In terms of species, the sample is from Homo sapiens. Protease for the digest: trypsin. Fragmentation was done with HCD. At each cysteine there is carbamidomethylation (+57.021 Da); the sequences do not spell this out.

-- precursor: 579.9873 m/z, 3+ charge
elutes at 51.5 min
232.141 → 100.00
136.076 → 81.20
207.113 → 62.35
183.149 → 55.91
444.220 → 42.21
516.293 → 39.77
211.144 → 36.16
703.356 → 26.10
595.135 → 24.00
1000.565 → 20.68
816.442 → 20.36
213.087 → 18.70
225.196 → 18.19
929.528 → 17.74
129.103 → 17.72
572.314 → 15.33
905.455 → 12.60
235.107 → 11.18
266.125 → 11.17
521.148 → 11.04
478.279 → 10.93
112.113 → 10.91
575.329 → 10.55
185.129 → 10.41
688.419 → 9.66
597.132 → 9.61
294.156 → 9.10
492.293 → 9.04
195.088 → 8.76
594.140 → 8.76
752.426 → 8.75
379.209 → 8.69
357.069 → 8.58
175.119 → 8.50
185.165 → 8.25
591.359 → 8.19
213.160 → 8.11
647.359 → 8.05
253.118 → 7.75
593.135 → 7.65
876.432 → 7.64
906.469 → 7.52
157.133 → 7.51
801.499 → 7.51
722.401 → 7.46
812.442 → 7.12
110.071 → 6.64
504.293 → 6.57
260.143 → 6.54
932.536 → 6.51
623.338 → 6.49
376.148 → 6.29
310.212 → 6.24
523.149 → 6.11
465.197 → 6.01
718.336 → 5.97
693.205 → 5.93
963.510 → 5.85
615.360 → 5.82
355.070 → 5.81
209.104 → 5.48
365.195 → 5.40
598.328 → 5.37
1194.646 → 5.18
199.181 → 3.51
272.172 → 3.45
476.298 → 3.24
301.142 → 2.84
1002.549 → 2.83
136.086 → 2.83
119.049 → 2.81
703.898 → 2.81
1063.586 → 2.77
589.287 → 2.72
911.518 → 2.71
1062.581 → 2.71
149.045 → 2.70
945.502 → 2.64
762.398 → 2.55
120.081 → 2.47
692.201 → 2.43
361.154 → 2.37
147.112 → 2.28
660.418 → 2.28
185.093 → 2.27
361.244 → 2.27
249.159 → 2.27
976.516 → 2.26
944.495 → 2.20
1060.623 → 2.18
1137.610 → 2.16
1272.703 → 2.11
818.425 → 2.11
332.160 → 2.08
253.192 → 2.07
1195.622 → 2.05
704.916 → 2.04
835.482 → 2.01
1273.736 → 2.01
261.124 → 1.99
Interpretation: AYPLVGHALLMKPDGR 99%
PTMs: none
Molecular formula: C79H128N22O20S
Calculated mass: 1736.9396 Da
Error: +0.3 ppm
From protein: Cytochrome P450 4V2 (CYP4V2, Q6ZWL3)
Location: 56-71
Order taken from the database: A1-Y2, P13-D14
Interpreted peaks: 110.07 = immonium H; 136.08 = immonium Y; 157.13 = int AL-CO; 175.12 = y1; 183.15 = int PL-CO; 185.09 = int PD-CO; 185.13 = int AL; 185.17 = int LV-CO; 195.09 = int GH; 207.11 = a2; 209.10 = int HA; 211.14 = int PL; 213.09 = int PD; 213.16 = int LV; 232.14 = y2; 235.11 = b2; 260.14 = int MK; 261.12 = int YP; 266.13 = int GHA; 294.16 = int VGH; 310.21 = int PLV; 332.16 = b3; 365.20 = int VGHA; 379.21 = int GHAL; 444.22 = y4; 504.29 = int PLVGH; 572.31 = y5; 575.33 = int PLVGHA; 647.36 = y12++; 703.36 = y6; 703.90 = y13++; 752.43 = y14++; 816.44 = y7; 911.52 = y8-H2O; 929.53 = y8; 1000.57 = y9; 1137.61 = y10; 1194.65 = y11